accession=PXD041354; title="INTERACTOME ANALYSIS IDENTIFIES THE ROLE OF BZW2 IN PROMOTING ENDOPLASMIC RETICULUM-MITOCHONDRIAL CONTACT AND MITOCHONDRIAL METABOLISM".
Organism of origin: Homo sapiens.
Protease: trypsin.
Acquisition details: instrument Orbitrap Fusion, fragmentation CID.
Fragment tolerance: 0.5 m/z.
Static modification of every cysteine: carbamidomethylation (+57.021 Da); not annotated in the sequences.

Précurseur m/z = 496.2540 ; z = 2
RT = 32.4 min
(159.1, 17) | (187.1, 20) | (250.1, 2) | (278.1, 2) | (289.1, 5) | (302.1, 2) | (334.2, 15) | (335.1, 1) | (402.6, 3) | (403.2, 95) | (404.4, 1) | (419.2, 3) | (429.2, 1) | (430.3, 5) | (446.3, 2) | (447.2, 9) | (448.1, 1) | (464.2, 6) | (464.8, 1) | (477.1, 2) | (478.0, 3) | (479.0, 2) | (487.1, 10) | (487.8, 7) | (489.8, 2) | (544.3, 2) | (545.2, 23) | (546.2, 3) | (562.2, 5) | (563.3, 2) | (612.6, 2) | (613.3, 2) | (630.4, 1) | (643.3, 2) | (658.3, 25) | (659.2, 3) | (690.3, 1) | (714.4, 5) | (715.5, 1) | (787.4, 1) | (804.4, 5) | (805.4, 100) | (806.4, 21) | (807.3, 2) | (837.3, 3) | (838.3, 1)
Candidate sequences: {"SVFLDQM[Oxidation]K[Label:13C(6)15N(2)]": "99%"}
Modified residues: oxidation on M7 and a heavy SILAC label on K8
Chemical formula: C37[13C]6H70N8[15N]2O14S
Calculated monoisotopic mass: 990.4936 Da
Explained intensity: 86%
Backbone bonds with an ion: 6 of 7
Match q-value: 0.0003
Species: Homo sapiens
Observed mass: 990.493 Da
Residues whose order the peaks leave open: S1-V2
What each peak is:
y2: 302.1
y3: 430.3
y4: 545.2
y5: 658.3
y6: 805.4
y6²⁺: 403.2
b2: 187.1
b3: 334.2
b4: 447.2
b5: 562.2
b6: 690.3
b7: 837.3
a2: 159.1
a4: 419.2
prec-H2O²⁺: 487.1
b4 iso1: 448.1
y4 iso1: 546.2
b5 iso1: 563.3
y5 iso1: 659.2
y6 iso1: 806.4
b7 iso1: 838.3